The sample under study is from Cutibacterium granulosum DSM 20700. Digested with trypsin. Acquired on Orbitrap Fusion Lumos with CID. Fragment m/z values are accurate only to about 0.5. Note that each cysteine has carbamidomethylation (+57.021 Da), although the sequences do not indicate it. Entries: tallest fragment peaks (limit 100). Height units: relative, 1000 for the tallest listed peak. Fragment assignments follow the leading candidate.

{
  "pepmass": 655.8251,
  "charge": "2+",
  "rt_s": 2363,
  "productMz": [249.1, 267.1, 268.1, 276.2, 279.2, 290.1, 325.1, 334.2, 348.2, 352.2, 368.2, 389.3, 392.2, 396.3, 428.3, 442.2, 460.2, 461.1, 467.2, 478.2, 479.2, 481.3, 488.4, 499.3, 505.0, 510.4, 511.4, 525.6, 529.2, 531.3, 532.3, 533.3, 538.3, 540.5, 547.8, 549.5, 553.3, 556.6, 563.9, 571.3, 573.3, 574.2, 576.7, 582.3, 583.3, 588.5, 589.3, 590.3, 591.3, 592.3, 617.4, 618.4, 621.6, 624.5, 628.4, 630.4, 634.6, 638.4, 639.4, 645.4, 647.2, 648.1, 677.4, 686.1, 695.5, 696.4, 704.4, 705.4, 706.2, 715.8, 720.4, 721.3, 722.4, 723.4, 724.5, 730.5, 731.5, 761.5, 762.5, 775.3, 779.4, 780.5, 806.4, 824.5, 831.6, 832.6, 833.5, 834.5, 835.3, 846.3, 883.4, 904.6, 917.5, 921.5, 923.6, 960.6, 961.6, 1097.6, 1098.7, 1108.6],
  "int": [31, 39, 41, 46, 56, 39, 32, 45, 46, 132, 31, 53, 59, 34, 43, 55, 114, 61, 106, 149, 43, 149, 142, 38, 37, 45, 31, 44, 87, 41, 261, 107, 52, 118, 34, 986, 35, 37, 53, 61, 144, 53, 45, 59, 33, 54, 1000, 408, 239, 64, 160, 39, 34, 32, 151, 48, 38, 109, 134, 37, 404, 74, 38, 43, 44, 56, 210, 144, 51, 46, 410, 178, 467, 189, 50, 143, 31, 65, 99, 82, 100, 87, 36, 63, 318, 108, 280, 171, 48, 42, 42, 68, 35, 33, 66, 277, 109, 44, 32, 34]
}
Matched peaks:
* 348.2 = y4
* 532.3 = y6 +PS
* 589.3 = y7 +G
* 720.4 = y8 +M
* 833.5 = y9 +I
* 478.2 = b5
* 591.3 = b6 +I
* 722.4 = b7 +M
* 779.4 = b8 +G
* 571.3 = y7-18
* 389.3 = b4-18
* 460.2 = b5-18
* 573.3 = b6-18
* 704.4 = b7-18
* 647.2 = p-18^2
* 479.2 = b5 iso1
* 533.3 = y6 iso1
* 574.2 = b6-18 iso1
* 590.3 = y7 iso1
* 592.3 = b6 iso1
* 721.3 = y8 iso1
* 723.4 = b7 iso1
* 834.5 = y9 iso1
Candidate: GTFTAIMGPSGSGK
Confidence: 99%
Precursor mass error: +1.5 ppm; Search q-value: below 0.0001; Residues whose order the peaks leave open: G1-A5, P9-S10, G11-K14